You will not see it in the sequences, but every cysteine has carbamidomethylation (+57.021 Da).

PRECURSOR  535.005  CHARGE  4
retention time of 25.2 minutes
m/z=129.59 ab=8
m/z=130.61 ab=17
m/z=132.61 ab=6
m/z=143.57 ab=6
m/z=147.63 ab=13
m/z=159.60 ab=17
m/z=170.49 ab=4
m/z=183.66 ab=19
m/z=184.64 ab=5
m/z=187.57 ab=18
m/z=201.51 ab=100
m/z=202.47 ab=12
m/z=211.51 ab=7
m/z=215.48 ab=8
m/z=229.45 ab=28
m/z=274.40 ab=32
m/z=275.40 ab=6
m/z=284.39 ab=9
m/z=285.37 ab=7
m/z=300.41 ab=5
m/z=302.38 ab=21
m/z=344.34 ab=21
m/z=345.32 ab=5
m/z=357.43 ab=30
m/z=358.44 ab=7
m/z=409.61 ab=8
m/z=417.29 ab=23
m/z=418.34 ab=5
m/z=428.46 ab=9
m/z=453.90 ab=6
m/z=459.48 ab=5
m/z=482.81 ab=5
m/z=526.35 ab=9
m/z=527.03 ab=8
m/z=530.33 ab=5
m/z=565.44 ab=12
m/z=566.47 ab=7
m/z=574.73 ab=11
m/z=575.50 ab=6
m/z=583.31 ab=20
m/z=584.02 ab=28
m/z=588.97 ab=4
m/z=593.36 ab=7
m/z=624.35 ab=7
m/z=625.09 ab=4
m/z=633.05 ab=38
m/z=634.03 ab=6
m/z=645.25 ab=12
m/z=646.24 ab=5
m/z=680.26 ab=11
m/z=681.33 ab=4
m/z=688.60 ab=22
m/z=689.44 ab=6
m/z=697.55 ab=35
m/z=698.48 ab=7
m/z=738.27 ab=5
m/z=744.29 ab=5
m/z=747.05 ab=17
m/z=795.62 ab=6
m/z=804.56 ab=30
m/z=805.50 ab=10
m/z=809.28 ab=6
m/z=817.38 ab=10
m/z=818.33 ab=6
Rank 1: DLDWDVEVNSFHDHAPIK
ID confidence: high, 99%
Elemental formula: C96H137N25O31
Bond coverage: 12 of 17
Order taken from the database: D1-D3, S10-F11, P16-K18
Ions assigned: y3 +PIK at 357.43, y4 +A at 428.46, y5 +H at 565.44, y6 +D at 680.26, y7 +H at 817.38, y9^2 +SF at 526.35, y10^2 +N at 583.31, y11^2 +V at 633.05, y12^2 +E at 697.55, y13^2 +V at 747.05, y14^2 +D at 804.56, b3 +DLD at 344.34, b4 +W at 530.33, b5 +D at 645.25, b6 +V at 744.29, y12-18^2 at 688.60, y3+i at 358.44, b5+i at 646.24, y6+i at 681.33, y7+i at 818.33

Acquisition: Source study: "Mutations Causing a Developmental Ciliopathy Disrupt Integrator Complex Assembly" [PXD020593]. Organisms in this study: Drosophila melanogaster and Homo sapiens. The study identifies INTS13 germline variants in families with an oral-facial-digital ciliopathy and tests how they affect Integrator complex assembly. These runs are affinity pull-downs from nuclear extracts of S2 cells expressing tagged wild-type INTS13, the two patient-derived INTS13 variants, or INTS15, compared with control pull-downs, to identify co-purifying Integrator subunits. Experimental condition: strain: S2. The proteins underwent trypsin digestion. Data were collected on Orbitrap Fusion. The fragment scans are low resolution (about ±0.5 m/z).